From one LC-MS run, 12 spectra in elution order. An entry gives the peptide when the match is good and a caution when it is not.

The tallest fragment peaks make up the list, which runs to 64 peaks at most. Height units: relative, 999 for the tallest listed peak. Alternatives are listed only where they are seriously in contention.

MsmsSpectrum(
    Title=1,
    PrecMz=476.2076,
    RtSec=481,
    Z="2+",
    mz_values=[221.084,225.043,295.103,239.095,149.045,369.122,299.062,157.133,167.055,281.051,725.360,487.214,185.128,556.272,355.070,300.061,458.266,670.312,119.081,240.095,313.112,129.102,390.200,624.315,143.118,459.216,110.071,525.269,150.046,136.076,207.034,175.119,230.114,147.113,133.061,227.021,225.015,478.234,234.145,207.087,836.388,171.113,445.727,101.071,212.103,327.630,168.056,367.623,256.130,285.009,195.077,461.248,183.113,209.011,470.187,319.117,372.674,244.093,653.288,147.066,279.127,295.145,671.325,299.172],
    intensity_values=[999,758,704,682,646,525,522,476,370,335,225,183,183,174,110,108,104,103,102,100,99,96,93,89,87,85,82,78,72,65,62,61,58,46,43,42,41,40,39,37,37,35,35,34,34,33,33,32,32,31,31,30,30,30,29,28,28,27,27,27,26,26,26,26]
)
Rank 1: no confident match

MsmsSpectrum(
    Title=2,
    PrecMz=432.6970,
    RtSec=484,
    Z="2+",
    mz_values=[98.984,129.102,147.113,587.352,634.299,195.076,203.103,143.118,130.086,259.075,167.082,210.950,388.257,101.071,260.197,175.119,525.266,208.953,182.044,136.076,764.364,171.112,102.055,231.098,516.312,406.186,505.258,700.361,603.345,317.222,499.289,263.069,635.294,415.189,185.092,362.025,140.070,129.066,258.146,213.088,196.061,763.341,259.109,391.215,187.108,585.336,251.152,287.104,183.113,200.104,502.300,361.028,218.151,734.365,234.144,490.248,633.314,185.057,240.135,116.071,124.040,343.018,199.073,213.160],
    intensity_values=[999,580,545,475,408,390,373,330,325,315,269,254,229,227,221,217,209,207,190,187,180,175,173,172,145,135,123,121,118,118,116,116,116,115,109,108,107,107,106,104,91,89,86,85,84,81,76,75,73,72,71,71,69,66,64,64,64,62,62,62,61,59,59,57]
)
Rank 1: TEEVC(cam)AR, 0.90
Calculated mass: 863.3807 Da | Error: -1.5 ppm | Share of listed intensity explained: 16%
Peak labels:
y1 175.119
y3 406.186
y4 505.258
y5 634.299
y6 763.341
b2 231.098
b2-H2O 213.088
a2 203.103
E immonium 102.055

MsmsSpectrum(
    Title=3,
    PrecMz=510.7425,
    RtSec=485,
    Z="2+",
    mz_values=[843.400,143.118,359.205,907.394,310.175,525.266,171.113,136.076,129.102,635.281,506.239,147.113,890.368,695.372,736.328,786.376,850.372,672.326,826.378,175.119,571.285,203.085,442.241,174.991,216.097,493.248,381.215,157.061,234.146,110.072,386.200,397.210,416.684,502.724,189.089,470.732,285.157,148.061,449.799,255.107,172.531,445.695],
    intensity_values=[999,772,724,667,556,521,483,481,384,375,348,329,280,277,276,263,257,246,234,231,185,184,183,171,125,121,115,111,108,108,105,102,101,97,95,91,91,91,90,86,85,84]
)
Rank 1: IGNTEM(ox)PSR, 0.99
Calculated mass: 1019.4706 Da | Error: -0.1 ppm | Share of listed intensity explained: 58%
Peak labels:
y1 175.119
y3 359.205
y4 506.239
y5 635.281
y6 736.328
y7 850.372
y8 907.394
b2 171.113
b3 285.157
b4 386.200
y4-CH4SO 442.241
y5-CH4SO 571.285
y7-CH4SO 786.376
y7-H2O(2+) 416.684
y8-CH4SO 843.400
y8-NH3 890.368
a2 143.118
NT internal 216.097

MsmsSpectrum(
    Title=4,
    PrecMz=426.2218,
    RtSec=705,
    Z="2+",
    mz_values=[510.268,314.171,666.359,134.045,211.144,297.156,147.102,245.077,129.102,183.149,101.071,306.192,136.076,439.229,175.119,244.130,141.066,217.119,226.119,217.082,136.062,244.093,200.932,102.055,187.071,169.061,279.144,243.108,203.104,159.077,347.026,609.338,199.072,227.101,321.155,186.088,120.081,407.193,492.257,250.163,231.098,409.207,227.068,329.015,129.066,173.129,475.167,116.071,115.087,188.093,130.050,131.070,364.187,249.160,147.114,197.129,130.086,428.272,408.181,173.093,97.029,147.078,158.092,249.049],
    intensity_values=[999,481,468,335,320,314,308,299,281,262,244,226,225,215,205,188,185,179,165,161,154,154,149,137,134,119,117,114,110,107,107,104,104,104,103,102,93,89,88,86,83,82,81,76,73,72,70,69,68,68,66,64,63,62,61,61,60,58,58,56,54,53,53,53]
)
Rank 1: ANGVATYR, 0.99
Calculated mass: 850.4297 Da | Error: -0.8 ppm | Share of listed intensity explained: 28%
Peak labels:
y1 175.119
y3 439.229
y4 510.268
y5 609.338
y6 666.359
b2 186.088
b3 243.108
y2-NH3 321.155
y4-H2O 492.257
b2-NH3 169.061
a2 158.092
Y immonium 136.076

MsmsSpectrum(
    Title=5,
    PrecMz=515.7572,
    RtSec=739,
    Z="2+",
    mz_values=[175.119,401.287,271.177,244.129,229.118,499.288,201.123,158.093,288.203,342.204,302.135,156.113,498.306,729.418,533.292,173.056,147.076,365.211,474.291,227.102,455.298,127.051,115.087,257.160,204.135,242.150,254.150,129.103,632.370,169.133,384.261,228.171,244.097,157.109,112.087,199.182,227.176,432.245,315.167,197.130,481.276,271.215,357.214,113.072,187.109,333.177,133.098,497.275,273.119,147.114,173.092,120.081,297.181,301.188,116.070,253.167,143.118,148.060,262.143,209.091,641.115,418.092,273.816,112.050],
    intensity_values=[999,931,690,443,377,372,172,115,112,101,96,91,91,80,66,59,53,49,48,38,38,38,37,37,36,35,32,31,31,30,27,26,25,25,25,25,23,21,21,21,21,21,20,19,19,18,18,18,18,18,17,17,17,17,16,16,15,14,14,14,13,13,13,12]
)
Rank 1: GDEPVTVEGK, 0.90
Calculated mass: 1029.4979 Da | Error: +1.9 ppm | Share of listed intensity explained: 8%
Peak labels:
y1 147.114
y2 204.135
y3 333.177
y4 432.245
y5 533.292
y6 632.370
y7 729.418
y7(2+) 365.211
b2 173.056
y1-H2O 129.103
y2-NH3 187.109
y3-H2O 315.167

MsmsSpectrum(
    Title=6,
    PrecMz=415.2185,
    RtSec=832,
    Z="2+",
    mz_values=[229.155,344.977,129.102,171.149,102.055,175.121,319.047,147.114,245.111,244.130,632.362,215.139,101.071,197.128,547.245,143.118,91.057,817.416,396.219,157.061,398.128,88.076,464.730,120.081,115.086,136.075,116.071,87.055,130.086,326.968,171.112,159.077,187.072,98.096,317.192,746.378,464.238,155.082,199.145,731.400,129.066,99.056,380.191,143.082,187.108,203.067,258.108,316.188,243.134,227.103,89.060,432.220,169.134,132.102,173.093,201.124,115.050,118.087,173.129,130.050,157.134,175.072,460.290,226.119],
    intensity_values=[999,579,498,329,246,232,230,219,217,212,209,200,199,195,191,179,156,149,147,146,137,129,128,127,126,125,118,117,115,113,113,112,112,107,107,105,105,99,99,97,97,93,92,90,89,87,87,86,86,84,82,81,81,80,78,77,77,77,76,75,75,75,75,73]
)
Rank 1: no confident match
Some peaks fit a peptide that may have been co-isolated: SDVQAAKDDAAR/3 at m/z 416.21, with b2 203.067, y3 317.192, y4 432.220, y5 547.245, y7 746.378, y8 817.416

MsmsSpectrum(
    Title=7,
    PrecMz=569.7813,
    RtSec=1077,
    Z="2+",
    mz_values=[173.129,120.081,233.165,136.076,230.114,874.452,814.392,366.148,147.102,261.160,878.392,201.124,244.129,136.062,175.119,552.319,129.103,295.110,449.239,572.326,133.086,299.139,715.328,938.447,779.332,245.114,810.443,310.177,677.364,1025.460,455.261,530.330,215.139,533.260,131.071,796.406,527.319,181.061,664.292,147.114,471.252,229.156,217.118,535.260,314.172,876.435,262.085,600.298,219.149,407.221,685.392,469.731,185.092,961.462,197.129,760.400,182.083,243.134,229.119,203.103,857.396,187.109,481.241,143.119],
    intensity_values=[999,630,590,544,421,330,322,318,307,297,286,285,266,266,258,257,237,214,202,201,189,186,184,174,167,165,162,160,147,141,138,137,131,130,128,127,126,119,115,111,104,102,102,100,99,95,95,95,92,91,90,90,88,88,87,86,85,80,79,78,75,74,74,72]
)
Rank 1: not identified

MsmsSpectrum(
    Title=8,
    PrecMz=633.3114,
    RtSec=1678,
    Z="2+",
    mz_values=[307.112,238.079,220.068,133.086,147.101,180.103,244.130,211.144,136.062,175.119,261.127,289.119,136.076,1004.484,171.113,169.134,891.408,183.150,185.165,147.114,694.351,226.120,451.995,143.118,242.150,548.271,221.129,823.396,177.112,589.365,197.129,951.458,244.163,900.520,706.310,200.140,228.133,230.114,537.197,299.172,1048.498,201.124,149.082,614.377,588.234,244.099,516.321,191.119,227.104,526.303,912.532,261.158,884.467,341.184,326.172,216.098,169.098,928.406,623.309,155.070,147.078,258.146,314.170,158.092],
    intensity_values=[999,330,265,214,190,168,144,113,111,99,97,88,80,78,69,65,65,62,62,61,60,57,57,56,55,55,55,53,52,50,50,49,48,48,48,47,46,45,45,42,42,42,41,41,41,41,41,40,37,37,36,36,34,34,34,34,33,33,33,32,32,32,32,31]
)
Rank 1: unassigned

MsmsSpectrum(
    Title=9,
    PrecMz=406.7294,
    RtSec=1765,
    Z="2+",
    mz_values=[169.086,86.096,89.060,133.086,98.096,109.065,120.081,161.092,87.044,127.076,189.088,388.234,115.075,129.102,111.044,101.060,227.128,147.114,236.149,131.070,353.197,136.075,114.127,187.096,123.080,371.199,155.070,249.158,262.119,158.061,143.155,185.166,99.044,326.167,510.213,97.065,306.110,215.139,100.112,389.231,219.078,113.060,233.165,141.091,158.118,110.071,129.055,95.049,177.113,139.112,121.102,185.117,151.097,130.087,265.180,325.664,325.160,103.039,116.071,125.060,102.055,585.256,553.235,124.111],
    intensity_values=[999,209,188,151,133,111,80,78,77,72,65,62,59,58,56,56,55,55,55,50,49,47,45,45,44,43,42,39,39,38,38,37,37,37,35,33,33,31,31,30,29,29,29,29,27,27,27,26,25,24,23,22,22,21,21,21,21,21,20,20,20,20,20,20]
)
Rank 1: TLPADAPK, 0.75 or another sequence or form, 0.25
Peak labels:
y1 147.114
b2 215.139
y1-H2O 129.102
y1-NH3 130.087
L/I immonium 86.096

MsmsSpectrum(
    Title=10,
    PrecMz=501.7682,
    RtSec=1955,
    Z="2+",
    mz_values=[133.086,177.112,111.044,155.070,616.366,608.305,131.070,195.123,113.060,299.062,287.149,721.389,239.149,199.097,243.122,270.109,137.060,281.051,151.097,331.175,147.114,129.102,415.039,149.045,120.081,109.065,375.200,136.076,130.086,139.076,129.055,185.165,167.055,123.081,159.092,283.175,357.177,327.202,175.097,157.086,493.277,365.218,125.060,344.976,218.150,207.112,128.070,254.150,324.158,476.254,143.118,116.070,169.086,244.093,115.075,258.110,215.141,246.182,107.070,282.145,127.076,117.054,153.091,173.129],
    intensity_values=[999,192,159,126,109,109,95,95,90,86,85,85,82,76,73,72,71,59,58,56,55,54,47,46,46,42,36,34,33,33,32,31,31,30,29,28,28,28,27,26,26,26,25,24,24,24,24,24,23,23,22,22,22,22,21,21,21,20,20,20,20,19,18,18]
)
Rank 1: (pyro)-QAVLDQFAK, 0.90
Calculated mass: 1001.5182 Da | Error: +3.6 ppm | Share of listed intensity explained: 13%
Peak labels:
y1 147.114
y2 218.150
y3 365.218
y4 493.277
y5 608.305
y6 721.389
b3 282.145
y1-H2O 129.102
y1-NH3 130.086
y4-NH3 476.254
a3 254.150
F immonium 120.081

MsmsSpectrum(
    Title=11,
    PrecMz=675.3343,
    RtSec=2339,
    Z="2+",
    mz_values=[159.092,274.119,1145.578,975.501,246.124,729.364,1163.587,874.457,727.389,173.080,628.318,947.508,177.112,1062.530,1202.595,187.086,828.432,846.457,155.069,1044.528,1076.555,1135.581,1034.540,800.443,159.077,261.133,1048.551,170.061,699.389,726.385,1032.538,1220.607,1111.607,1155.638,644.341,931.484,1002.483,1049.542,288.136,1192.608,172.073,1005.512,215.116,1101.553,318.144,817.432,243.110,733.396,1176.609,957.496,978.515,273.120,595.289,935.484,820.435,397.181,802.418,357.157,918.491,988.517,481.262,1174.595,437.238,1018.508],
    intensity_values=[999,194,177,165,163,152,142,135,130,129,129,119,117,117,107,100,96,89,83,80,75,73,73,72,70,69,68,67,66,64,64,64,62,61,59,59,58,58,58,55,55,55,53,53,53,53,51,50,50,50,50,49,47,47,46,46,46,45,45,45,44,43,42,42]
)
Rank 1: DANAKPSAWSFR, 0.55 or another sequence or form, 0.45
Peak labels:
y4 595.289
y8 978.515
y9 1049.542
y10 1163.587
y9-NH3 1032.538
y10-H2O 1145.578
a2 159.077
a3 273.120
W immonium 159.092

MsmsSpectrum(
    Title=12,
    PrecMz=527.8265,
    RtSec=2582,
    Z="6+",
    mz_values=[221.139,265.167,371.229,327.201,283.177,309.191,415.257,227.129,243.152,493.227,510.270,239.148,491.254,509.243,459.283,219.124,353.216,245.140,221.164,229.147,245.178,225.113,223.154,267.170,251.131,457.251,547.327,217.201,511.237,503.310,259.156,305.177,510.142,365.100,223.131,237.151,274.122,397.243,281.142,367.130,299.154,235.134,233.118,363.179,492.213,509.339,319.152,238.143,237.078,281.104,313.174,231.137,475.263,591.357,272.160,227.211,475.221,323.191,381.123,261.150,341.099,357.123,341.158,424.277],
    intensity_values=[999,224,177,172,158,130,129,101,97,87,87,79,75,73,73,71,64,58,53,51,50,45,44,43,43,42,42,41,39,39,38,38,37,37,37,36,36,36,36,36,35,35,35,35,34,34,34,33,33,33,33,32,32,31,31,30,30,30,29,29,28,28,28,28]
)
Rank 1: unidentified

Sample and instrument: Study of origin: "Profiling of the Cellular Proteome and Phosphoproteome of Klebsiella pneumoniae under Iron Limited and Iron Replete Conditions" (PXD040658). The analysed material came from Escherichia coli. Enzyme: trypsin. Instrument and fragmentation method: Orbitrap Exploris 240, HCD.